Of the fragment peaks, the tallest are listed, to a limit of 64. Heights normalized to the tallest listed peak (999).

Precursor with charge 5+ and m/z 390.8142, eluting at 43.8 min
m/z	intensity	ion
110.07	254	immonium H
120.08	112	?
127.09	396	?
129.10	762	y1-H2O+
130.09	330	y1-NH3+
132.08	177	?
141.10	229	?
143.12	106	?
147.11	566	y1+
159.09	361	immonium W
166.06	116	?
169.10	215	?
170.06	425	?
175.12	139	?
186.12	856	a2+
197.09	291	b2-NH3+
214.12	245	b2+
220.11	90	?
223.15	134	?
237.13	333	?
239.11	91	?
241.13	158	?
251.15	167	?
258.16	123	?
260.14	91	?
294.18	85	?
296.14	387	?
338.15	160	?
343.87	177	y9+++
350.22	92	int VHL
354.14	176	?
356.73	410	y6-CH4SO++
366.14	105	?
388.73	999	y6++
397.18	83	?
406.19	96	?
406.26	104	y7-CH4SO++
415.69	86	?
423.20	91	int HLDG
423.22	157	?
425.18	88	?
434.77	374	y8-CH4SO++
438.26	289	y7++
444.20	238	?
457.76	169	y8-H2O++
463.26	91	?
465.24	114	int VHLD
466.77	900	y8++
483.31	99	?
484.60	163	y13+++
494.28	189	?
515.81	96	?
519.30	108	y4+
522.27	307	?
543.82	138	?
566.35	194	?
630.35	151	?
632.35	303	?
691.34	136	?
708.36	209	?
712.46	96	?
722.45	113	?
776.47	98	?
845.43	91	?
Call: NVWVHLDGPGVTRPM[+15.9949]KK - confident
PTMs: oxidation on M15
Formula: C87H140N26O23S
Calculated monoisotopic mass: 1949.0305 Da
Bonds covered: 8 of 16
Protein's organism: Homo sapiens
Measured neutral mass: 1949.035 Da
Order taken from the database: N1-V2, W3-V4, H5-G8, T12-R13, P14-K16

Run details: The sample was prepared from Homo sapiens. Protein digestion was performed with trypsin. Fragmented using HCD.